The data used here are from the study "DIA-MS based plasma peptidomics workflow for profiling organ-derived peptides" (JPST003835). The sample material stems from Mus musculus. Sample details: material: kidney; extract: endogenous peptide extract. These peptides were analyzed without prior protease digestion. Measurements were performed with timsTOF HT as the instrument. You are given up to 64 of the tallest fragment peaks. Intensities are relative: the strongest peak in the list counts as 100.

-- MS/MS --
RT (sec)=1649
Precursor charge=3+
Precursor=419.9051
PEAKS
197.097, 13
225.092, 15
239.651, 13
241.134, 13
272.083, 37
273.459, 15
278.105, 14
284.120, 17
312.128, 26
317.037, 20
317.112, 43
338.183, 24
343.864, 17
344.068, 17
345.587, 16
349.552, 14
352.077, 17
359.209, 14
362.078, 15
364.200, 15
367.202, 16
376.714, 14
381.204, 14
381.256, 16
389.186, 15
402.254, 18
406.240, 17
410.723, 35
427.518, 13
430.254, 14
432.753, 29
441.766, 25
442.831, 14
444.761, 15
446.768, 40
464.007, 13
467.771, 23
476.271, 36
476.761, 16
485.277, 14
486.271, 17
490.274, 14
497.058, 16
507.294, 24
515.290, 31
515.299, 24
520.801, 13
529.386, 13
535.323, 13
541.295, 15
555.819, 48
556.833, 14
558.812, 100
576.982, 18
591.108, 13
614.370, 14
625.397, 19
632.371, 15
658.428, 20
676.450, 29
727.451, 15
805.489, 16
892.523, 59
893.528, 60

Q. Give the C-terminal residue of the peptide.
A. The residue is phenylalanine (F).

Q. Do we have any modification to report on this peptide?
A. Yes, it has acetylation on the N-terminus.

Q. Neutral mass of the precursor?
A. Result 1256.693 Da; calc: (m/z − 1.00728) × 3.

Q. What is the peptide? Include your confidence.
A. (ac)-VSHSELRKLF - confident, 99%

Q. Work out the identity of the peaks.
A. 312.128 [SHS internal] | 338.183 [a3] | 343.864 [y8^3] | 446.768 [y7^2] | 486.271 [SELR internal] | 490.274 [b8^2] | 515.299 [y8^2] | 558.812 [y9^2] | 676.450 [y5] | 805.489 [y6] | 892.523 [y7] | 893.528 [y7 M+1]